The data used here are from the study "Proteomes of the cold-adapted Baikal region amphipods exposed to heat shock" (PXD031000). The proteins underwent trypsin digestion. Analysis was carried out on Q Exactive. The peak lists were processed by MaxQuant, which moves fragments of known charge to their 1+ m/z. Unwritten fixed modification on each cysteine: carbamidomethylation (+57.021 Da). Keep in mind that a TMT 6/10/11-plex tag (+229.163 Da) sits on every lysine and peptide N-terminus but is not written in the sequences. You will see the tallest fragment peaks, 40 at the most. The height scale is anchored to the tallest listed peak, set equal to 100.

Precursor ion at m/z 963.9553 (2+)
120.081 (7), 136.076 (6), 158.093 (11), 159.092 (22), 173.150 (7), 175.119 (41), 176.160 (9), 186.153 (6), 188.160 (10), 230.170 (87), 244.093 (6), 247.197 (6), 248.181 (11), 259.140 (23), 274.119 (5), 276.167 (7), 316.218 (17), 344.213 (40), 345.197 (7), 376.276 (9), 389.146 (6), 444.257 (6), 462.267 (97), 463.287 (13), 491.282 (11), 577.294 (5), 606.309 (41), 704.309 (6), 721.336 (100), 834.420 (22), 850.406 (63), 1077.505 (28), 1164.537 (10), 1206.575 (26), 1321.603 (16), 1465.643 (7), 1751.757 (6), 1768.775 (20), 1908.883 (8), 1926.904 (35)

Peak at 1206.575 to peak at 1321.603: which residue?
The match is aspartate (D): gap 115.028, residue mass 115.027.

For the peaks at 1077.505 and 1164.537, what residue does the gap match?
The distance between the peaks is 87.032, which fits the residue mass of serine (S), 87.032.

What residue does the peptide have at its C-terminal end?
R, arginine.

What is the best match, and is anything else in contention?
* NFDDIQDSWDSVTR: very high

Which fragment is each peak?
{"175.12": "y1", "276.17": "y2", "462.27": "y4", "577.29": "y5", "850.41": "y7", "1206.58": "y10", "1321.60": "y11", "344.21": "b1", "491.28": "b2", "606.31": "b3", "721.34": "b4", "834.42": "b5", "1077.51": "b7", "1164.54": "b8", "1465.64": "b10", "158.09": "y1-NH3", "259.14": "y2-NH3", "444.26": "y4-H2O", "704.31": "b4-NH3", "316.22": "a1", "463.29": "a2", "1926.90": "p", "244.09": "internal QD", "274.12": "internal SW", "389.15": "internal DSW", "120.08": "imm F", "159.09": "imm W", "230.17": "cleaved tag"}

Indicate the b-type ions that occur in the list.
b1, b2, b3, b4, b5, b7, b8 and b10.

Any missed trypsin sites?
Count: 0.